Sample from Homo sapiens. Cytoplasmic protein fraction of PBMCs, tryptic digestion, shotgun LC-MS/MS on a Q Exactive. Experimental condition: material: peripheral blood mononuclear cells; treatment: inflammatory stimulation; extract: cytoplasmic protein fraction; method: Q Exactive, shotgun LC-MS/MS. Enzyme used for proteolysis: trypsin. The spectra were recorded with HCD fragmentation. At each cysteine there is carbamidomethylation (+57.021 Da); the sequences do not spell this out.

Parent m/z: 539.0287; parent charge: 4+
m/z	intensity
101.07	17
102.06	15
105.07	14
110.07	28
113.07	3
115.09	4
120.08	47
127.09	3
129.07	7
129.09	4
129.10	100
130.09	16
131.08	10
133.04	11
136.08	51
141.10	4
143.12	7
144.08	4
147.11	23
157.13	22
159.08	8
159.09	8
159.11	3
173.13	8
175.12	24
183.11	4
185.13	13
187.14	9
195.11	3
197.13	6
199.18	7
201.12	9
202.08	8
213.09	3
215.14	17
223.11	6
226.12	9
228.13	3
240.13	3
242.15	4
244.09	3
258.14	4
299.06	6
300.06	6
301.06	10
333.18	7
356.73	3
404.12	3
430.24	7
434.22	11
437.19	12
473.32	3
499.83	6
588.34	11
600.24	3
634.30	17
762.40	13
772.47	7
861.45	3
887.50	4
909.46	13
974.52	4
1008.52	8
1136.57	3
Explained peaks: 129.10 y1-H2O, 120.08 imm F, 147.11 y1, 157.13 a2, 634.30 y6, 101.07 imm Q, 130.09 y1-NH3, 102.06 imm E, 762.40 y7, 909.46 y8, 185.13 b2, 434.22 y4, 133.04 imm C(cam), 1008.52 y9, 333.18 y3, 258.14 y2-H2O, 861.45 y16^2, 404.12 int. CGAD, 244.09 int. GAD
Rank 1: IASCGADKTLQVFKAETGEK
Posterior probability: 0.90
Mods: only the fixed ones | Mass error: +1.1 ppm | Explained intensity: 49% | Precursor neutral mass: 2152.086 Da